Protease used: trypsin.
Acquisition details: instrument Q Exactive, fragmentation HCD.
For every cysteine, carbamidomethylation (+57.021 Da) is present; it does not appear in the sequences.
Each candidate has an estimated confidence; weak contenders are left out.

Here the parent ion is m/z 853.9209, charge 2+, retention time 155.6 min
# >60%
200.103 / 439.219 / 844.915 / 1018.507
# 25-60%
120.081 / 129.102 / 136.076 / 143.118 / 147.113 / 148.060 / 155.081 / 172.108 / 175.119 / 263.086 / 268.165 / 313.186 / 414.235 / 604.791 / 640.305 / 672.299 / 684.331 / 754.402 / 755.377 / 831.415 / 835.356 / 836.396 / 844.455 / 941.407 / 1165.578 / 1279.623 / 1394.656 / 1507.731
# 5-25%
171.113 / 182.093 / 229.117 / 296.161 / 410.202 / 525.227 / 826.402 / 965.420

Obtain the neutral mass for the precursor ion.
Taking the proton mass 1.00728 off the m/z and then multiplying by 2 gives 1705.827 Da.

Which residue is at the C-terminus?
K = lysine.

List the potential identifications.
- QAIDNFYTTTIYEK 99%

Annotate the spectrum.
immonium F 120.081; y1-18 129.102; immonium Y 136.076; y1 147.113; a2 172.108; b2-18 182.093; b2 200.103; internal ID 229.117; b3-17 296.161; b3 313.186; b4-18 410.202; y3 439.219; b5-17 525.227; y10^2 640.305; b6-17 672.299; y6 754.402; b7-17 835.356; parent-18^2 844.915; y8 1018.507; y9 1165.578; y10 1279.623; y11 1394.656; y12 1507.731